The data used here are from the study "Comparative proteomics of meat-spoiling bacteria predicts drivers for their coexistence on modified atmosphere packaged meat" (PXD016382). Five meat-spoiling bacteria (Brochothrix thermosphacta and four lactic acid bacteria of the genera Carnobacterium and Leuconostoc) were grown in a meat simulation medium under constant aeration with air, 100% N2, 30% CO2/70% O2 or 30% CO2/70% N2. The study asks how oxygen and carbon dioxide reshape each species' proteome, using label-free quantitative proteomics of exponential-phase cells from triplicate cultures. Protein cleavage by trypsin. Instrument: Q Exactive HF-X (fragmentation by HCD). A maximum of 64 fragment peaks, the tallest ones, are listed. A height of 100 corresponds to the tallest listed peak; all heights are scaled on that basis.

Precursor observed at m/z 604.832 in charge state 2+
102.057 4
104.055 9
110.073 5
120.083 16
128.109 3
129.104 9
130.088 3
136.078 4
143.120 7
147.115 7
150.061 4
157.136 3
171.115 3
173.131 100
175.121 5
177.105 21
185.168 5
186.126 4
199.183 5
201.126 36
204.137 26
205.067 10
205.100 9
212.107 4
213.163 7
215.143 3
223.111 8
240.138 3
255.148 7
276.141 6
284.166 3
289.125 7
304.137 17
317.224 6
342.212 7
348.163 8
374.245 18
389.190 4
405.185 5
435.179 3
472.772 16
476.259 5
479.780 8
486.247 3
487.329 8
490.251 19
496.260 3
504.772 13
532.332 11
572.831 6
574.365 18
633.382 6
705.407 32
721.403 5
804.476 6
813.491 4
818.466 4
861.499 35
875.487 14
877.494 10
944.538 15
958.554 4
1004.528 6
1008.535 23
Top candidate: SIM(+15.99)GVMSLGIGK
How sure: 0.99
Modified residues: oxidation on M3
Calculated mass: 1207.6305 Da
Explained intensity: 67%
Backbone bonds with an ion: 10 of 11
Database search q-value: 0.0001
Observed mass: 1207.649 Da
Order not shown by the fragments: S1-I2
Assigned peaks: 104.055: imm. M | 129.104: y1-H2O | 130.088: y1-NH3 | 143.120: int LG-CO | 147.115: y1 | 171.115: int LG | 173.131: a2 | 186.126: y2-H2O | 201.126: b2 | 204.137: y2 | 205.067: int M(+15.99)G | 284.166: b3-CH4SO | 304.137: int M(+15.99)GV | 317.224: y3 | 348.163: b3 | 374.245: y4 | 389.190: int MSLG | 405.185: b4 | 435.179: int M(+15.99)GVM | 472.772: y10-CH4SO^2+ | 486.247: b5-H2O | 487.329: y5 | 496.260: y10-NH3^2+ | 504.772: y10^2+ | 572.831: precursor-CH4SO^2+ | 574.365: y6 | 705.407: y7 | 804.476: y8 | 861.499: y9 | 944.538: y10-CH4SO | 1008.535: y10